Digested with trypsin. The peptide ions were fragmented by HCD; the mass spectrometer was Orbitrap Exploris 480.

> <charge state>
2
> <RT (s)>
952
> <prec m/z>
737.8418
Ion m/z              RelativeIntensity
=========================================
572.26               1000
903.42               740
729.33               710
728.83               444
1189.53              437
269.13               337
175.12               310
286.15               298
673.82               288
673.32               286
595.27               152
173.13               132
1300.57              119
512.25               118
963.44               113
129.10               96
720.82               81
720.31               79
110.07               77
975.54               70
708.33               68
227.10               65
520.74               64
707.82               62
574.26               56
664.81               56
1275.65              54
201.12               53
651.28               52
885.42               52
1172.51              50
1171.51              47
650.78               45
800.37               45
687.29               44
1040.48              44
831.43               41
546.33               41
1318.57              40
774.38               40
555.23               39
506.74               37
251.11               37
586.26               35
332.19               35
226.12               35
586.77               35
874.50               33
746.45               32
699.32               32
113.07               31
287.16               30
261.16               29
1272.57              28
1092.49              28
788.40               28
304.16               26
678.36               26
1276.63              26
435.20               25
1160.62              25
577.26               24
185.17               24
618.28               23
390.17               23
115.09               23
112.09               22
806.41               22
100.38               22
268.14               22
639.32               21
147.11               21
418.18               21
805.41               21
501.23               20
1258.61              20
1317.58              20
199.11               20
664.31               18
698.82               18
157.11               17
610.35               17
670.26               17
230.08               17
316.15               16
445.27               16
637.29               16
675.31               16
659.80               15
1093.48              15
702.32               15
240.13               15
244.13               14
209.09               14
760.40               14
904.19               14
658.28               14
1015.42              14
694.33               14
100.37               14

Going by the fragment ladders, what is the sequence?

For precursor m/z 737.8418 and charge 2+: neutral mass 1473.669 Da.

y series (read from the C-terminus; start 19.018, water plus a proton):
y1 175.12: +156.10 = R
y2 304.16: +129.04 = E
y3 435.20: +131.04 = M
y4 572.26: +137.06 = H
y5 687.29: +115.03 = D
y6 800.37: +113.08 = L/I
y7 963.44: +163.07 = Y
y8 1092.49: +129.05 = E
y9 1189.53: +97.04 = P
MH+ exceeds the last y ion by 285.15, corresponding to a gap (could be E + R, or V + W, in either order)

b series (read from the N-terminus; start 1.007, a proton):
b2 286.15: +285.14 = a gap (could be E + R, or V + W, in either order)
b4 512.25: +226.10 = a gap (could be E + P, in either order)
b5 675.31: +163.06 = Y
b6 788.40: +113.09 = L/I
b7 903.42: +115.02 = D
b8 1040.48: +137.06 = H
b10 1300.57: +260.09 = a gap (could be E + M, in either order)
Delta (MH+ - H2O - last b): 156.10 = R

Combined: <gap 285.14>PEYLDHMER. These steps give only the mass of each gap. Leu and Ile weigh the same, so both are written L.

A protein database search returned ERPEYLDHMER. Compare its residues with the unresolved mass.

Gap 285.14 -> ER (285.144)
The whole peptide comes to 1473.667 Da, against 1473.669 measured.

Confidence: confident
Labelled peaks:
y4	572.26
b7	903.42
p-17^2	729.33
p-18^2	728.83
y9	1189.53
b2-17	269.13
y1	175.12
b2	286.15
y10^2 M+1	673.82
y10^2	673.32
y9^2	595.27
b10	1300.57
b4	512.25
y7	963.44
Imm-H	110.07
internal PE	227.10
b8^2	520.74
y10-17^2	664.81
b10^2 M+1	651.28
b7-18	885.42
y9-17	1172.51
b10^2	650.78
y6	800.37
y5	687.29
b8	1040.48
y4-17	555.23
b9^2	586.26
a10	1272.57
y8	1092.49
b6	788.40
y2	304.16
y3	435.20
b9-18^2	577.26
internal PEYLD	618.28
internal PEY	390.17
Imm-R-17	112.09
b2-18	268.14
y3-17	418.18
internal PE-28	199.11
y10-18^2	664.31
y1-18	157.11
y5-17	670.26
b5	675.31
internal PE-18	209.09
a6	760.40
b5-17	658.28
Probably mixed in: TVDNATQTVTIANK, 2+, precursor 738.39. Ions: y1 147.11, b2 201.12, y2 261.16, b3 316.15, y3 332.19, y4 445.27, b5 501.23, y5 546.33, y8 874.50, y9 975.54, y11 1160.62, y12 1275.65